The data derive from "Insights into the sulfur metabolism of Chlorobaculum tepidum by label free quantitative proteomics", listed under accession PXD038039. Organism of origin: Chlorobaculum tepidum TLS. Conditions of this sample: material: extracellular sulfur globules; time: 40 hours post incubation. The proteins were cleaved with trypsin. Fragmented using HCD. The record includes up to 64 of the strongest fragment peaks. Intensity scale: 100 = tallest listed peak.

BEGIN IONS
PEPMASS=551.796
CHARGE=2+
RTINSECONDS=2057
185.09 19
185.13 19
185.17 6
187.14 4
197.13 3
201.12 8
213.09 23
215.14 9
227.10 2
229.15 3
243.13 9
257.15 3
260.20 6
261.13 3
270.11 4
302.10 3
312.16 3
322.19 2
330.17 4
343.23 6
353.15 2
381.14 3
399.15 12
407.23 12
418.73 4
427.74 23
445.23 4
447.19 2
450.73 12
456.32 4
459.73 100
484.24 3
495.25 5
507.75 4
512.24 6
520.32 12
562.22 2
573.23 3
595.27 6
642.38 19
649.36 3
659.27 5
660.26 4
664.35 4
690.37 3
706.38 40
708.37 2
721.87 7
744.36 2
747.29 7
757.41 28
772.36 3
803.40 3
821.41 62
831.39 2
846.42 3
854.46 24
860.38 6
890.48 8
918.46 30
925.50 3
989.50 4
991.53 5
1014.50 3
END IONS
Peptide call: IAPDGEIM(+15.99)LK
Conf.: 99%
Modified residues: oxidation on M8 | Chemical formula: C48H83N11O16S | Theoretical neutral mass: 1101.5740 Da | Explained intensity: 80% | Bonds covered: 8 of 9 | From protein: Long-chain-fatty-acid--CoA ligase, putative (CT1156, Q8KD98) | Protein positions: 451-460 | Protein's organism: Chlorobaculum tepidum | Measured neutral mass: 1101.577 Da
Matched peaks:
185.09	PD-CO internal
185.13	b2
213.09	PD internal
215.14	EI-CO internal
243.13	EI internal
260.20	y2
261.13	IM(+15.99) internal
270.11	PDG internal
302.10	DGE internal
343.23	y3-CH4SO
399.15	PDGE internal
407.23	y3
427.74	y8-CH4SO++
447.19	GEIM(+15.99) internal
450.73	y8-H2O++
456.32	y4-CH4SO
459.73	y8++
495.25	y9++
512.24	PDGEI internal
520.32	y4
642.38	y6-CH4SO
649.36	y5
659.27	PDGEIM(+15.99) internal
706.38	y6
757.41	y7-CH4SO
803.40	y7-H2O
821.41	y7
854.46	y8-CH4SO
918.46	y8
925.50	y9-CH4SO
989.50	y9